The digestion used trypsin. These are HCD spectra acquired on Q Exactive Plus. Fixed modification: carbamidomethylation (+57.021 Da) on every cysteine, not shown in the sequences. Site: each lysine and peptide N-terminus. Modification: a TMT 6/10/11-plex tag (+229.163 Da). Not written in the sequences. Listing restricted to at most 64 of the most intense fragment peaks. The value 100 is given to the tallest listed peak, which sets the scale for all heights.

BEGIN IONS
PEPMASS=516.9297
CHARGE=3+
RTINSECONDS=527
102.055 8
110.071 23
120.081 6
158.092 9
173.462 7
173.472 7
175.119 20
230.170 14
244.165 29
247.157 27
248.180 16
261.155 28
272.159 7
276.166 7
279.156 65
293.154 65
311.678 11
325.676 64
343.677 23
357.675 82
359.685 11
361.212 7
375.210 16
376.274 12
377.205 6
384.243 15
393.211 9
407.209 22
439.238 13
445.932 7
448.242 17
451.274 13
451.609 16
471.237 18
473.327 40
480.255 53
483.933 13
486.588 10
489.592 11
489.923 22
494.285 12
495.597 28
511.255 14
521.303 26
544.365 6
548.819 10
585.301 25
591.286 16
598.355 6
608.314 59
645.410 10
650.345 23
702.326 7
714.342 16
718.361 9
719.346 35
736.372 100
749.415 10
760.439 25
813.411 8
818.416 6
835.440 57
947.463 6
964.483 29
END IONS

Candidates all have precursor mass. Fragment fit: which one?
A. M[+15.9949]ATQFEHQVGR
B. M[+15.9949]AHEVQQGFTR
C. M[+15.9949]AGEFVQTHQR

(B)
The counts of b and y ions that match are 3 for A, 16 for B and 3 for C.

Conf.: 0.99
Fragment assignments: 175.119 is y1 | 276.166 is y2 | 480.255 is y4 | 608.314 is y5 | 736.372 is y6 | 835.440 is y7 | 964.483 is y8 | 377.205 is b1 | 448.242 is b2 | 585.301 is b3 | 293.154 is b3²⁺ | 714.342 is b4 | 357.675 is b4²⁺ | 813.411 is b5 | 407.209 is b5²⁺ | 471.237 is b6²⁺ | 158.092 is y1-NH3 | 591.286 is y5-NH3 | 718.361 is y6-H2O | 719.346 is y6-NH3 | 359.685 is y6-H2O²⁺ | 818.416 is y7-NH3 | 947.463 is y8-NH3 | 384.243 is b2-CH4SO | 521.303 is b3-CH4SO | 650.345 is b4-CH4SO | 749.415 is b5-CH4SO | 495.597 is precursor-CH4SO³⁺ | 511.255 is precursor-NH3³⁺ | 102.055 is imm(E) | 110.071 is imm(H) | 120.081 is imm(F) | 230.170 is cleaved tag